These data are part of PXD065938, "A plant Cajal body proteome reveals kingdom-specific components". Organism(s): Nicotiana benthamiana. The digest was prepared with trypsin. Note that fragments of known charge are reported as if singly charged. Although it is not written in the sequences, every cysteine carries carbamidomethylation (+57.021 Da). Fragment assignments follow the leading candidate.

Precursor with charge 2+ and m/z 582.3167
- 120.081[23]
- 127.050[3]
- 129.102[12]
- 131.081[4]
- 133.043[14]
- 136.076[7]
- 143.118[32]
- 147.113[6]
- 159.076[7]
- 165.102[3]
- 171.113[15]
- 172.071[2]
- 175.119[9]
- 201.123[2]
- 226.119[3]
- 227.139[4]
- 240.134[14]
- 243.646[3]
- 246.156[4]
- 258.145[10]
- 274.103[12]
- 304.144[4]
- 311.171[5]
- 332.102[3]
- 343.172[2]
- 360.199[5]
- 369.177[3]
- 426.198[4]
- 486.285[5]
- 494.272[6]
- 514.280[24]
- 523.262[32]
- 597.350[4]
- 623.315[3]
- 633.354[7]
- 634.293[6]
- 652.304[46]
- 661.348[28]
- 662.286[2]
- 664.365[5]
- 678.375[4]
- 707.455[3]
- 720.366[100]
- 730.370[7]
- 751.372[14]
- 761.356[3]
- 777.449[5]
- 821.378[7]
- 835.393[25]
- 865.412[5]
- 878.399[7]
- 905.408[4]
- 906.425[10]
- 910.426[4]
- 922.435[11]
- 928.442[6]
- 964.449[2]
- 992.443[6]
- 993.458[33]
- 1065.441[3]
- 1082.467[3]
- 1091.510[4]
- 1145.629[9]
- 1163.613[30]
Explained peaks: 147.113 -> y1 +K | 664.365 -> y5 | 777.449 -> y6 +I | 258.145 -> b2 +EK | 129.102 -> y1-H2O | 240.134 -> b2-H2O | 369.177 -> b3-H2O | 120.081 -> imm F
Shortlist:
* EKEIEQFIK - 90%
Calculated mass: 1162.6234 Da; Precursor error: -3.9 ppm; Residues whose order the peaks leave open: E1-K2, E5-I8